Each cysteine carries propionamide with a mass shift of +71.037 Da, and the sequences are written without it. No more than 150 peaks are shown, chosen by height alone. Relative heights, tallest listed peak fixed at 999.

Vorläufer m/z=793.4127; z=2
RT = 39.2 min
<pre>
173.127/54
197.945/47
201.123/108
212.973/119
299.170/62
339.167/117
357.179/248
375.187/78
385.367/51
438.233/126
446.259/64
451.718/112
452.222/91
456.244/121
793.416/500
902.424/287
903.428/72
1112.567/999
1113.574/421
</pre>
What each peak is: [(173.127, "a(2)"), (201.123, "b(2)"), (357.179, "b(4)-H2O"), (375.187, "b(4)"), (451.718, "y(10)++"), (452.222, "y(10)++ 13C"), (456.244, "b(5)-H2O"), (793.416, "parent++"), (902.424, "y(10)"), (903.428, "y(10) 13C"), (1112.567, "y(12)"), (1113.574, "y(12) 13C")]
Match: VTSSVPLPSGGTSSPGR
Chance of being right: 90%
Modified residues: none
Theoretical neutral mass: 1584.8107 Da
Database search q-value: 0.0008
Order not shown by the fragments: V1-T2, P6-L7, P8-R17

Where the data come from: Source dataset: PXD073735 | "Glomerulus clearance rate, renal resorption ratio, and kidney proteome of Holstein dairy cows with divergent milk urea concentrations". The specimen is from Bos taurus. Conditions of this sample: strain: German Holstein; material: kidney cortex and medulla; medium: total mixed ration, 15% crude protein. Proteins were cut into peptides with trypsin. These spectra were measured on Q Exactive HF.